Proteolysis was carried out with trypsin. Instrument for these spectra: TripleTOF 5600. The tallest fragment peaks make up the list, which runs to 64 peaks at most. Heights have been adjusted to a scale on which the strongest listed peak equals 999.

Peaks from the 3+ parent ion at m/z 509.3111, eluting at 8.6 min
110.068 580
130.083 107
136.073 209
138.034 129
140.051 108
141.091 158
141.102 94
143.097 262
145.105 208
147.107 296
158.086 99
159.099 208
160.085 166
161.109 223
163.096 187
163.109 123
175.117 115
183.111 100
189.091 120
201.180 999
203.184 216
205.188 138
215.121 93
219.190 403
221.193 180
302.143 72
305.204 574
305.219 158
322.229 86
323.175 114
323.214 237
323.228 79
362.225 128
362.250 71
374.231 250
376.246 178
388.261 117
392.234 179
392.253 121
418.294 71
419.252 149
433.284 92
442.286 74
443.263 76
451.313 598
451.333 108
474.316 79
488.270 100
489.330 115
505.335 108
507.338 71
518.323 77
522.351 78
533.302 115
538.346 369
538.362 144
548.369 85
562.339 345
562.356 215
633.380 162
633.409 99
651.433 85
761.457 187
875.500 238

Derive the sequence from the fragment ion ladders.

Taking the precursor at m/z 509.3111 with its charge of 3+, we get a neutral mass of 1524.911 Da.

The y ions, taken from the C-terminus, build up from water plus a proton (19.018):
y1 451.313: +432.295 = K(+304.21)
y2 538.346: +87.033 = S
y3 651.433: +113.087 = L/I
From: last y ion; to: whole peptide (MH+); difference: 874.49 = an open gap

Stepping through the b ions from the N-terminus, beginning from a proton (1.007):
b2 505.335: +504.328 = possibly L/I + S, or T + V, after taking off the terminal +304.21
b3 562.356: +57.021 = G
b4 633.380: +71.024 = A
b5 761.457: +128.077 = Q
b6 875.500: +114.043 = N
Subtract the last b ion from the whole peptide (MH+, less water): 632.41 = an open gap

From these steps alone: (504.328 Da)GAQNLSK[iTRAQ8plex]. L stands for leucine or isoleucine, which have the same mass.

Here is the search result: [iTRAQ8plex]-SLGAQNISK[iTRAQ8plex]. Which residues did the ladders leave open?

Gap 504.328 -> [iTRAQ8plex]-SL (504.321)
The peptide's calculated mass is 1524.909 Da.

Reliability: 0.99
Ion assignments: 374.231: y4-H2O(2+), 451.313: y1, 505.335: b2, 538.346: y2, 562.356: b3, 633.380: b4, 651.433: y3, 761.457: b5, 875.500: b6